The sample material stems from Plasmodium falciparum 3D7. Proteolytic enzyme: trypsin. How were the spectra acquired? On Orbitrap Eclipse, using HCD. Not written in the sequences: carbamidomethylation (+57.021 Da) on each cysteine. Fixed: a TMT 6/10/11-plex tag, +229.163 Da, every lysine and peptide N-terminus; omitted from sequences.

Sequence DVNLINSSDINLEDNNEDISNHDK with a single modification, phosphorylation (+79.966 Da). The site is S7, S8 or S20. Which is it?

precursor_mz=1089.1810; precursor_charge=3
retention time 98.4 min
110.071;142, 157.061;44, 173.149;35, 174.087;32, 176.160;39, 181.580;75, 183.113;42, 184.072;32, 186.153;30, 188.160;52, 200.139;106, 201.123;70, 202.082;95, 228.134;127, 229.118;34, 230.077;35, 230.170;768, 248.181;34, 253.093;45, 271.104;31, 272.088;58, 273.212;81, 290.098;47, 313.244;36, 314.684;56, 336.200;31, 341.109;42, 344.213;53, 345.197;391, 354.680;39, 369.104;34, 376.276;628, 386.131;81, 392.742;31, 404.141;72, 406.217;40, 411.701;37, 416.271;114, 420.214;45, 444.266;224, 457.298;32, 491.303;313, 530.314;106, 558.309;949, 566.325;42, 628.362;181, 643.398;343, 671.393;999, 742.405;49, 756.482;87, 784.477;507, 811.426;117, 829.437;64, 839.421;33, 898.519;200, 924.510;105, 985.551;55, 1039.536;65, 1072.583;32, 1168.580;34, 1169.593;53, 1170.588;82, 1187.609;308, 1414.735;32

Site: S20. Peptide: DVNLINSSDINLEDNNEDIS[Phospho]NHDK. Ion evidence (b8 at 1072.583, b9 at 1187.609 and b11 at 1414.735) fits S20, not S8. Take b7 at 985.551, b9 at 1187.609 and b11 at 1414.735: this evidence fits S20 and not S7.

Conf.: 99%
Peak annotations:
110.071 immonium H
174.087 internal NS-CO
184.072 internal NS-H2O
200.139 internal NL-CO
201.123 internal DI-CO
202.082 internal NS
228.134 internal NL
229.118 internal DI
230.077 internal DN
230.170 whole tag
253.093 internal HD
272.088 internal SSD-H2O
290.098 internal SSD
314.684 y3²⁺
345.197 b1
376.276 y1
404.141 internal NSSD
406.217 y5-H3PO4²⁺
416.271 a2
444.266 b2
491.303 y2
530.314 a3
558.309 b3
628.362 y3
643.398 a4
671.393 b4
742.405 y4
756.482 a5
784.477 b5
811.426 y5-H3PO4
898.519 b6
924.510 y6-H3PO4
985.551 b7
1039.536 y7-H3PO4
1072.583 b8
1168.580 y8-H3PO4
1169.593 b9-H2O
1170.588 b9-NH3
1187.609 b9
1414.735 b11